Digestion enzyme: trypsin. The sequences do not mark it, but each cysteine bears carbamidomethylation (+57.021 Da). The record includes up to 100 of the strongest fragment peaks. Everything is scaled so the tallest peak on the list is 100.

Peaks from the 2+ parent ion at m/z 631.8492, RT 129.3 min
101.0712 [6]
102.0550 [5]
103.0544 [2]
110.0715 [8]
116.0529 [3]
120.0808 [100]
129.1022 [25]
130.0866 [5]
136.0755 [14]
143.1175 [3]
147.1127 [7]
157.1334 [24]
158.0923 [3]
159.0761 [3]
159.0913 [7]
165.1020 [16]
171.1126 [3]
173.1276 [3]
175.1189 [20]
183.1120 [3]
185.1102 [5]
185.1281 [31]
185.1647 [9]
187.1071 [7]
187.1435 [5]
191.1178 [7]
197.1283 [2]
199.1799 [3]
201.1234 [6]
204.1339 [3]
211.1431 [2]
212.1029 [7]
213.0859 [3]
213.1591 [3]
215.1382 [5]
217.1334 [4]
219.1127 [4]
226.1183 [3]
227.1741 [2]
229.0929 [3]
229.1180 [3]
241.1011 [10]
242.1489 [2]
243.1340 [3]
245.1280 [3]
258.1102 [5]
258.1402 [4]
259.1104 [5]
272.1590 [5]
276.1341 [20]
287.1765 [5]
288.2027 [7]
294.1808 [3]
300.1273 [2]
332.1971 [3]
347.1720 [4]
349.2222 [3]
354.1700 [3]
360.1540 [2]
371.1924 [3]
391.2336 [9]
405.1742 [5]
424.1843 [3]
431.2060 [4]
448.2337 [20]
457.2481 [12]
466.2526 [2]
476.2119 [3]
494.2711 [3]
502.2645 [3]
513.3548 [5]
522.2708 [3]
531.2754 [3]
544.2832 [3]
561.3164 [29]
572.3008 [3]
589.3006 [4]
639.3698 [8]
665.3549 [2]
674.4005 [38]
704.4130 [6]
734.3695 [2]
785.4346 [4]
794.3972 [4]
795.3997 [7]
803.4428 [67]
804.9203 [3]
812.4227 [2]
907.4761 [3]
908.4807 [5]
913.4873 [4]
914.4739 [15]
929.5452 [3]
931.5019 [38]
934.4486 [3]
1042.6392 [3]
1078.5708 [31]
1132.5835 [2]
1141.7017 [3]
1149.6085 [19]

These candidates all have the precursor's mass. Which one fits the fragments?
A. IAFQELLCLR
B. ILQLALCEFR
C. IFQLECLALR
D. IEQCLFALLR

Candidate A: IAFQELLCLR. b and y ions with a match: 13 for A, 4 for B, 3 for C and 5 for D.

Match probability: 99%
Identified fragments: Imm-Q = 101.0712 | Imm-E = 102.0550 | Imm-F = 120.0808 | a2 = 157.1334 | y1-NH3 = 158.0923 | y1 = 175.1189 | b2 = 185.1281 | internal AF-CO = 191.1178 | internal LL-CO = 199.1799 | internal EL-CO = 215.1382 | internal AF = 219.1127 | internal LL = 227.1741 | internal EL = 243.1340 | internal QE = 258.1102 | internal FQ = 276.1341 | y2 = 288.2027 | b3 = 332.1971 | internal AFQ = 347.1720 | internal QEL = 371.1924 | internal FQE = 405.1742 | y3-NH3 = 431.2060 | y3 = 448.2337 | y7-H2O(2+) = 457.2481 | y7(2+) = 466.2526 | internal AFQE = 476.2119 | y8-NH3(2+) = 531.2754 | y4 = 561.3164 | b5 = 589.3006 | y5 = 674.4005 | y6-H2O = 785.4346 | y6 = 803.4428 | y7-H2O = 913.4873 | y7-NH3 = 914.4739 | y7 = 931.5019 | y8 = 1078.5708 | y9-NH3 = 1132.5835 | y9 = 1149.6085